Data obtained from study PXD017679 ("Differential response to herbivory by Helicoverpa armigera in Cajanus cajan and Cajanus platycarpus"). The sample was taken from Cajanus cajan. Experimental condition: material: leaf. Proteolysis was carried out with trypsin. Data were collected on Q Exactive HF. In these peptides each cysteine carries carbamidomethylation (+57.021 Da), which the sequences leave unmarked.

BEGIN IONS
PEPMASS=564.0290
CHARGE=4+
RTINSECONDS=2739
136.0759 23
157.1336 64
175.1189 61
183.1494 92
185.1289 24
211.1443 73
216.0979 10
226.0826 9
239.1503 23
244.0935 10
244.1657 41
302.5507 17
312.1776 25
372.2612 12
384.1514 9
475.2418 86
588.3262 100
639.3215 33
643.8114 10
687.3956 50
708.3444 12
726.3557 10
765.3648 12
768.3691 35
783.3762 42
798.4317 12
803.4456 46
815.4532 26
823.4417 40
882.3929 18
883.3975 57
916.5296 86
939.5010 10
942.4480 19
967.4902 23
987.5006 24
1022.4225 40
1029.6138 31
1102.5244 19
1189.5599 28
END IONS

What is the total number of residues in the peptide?
Number of residues: 22.

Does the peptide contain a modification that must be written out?
No reportable modification.

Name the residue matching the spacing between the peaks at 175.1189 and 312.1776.
The two peaks differ by 137.0587; this matches histidine (H), residue mass 137.0589.

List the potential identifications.
* ALVRPGGGDSGPSDGDQVIYHR | 99%

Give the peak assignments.
136.08 → immonium Y
157.13 → a2
175.12 → y1
185.13 → b2
216.10 → int(DQ-CO)
244.09 → int(DQ)
312.18 → y2
384.15 → int(PGGGD)
475.24 → y3
588.33 → y4
643.81 → y11++
687.40 → y5
798.43 → y6-NH3
815.45 → y6
823.44 → b9
939.50 → a11
967.49 → b11
987.50 → y8
1102.52 → y9
1189.56 → y10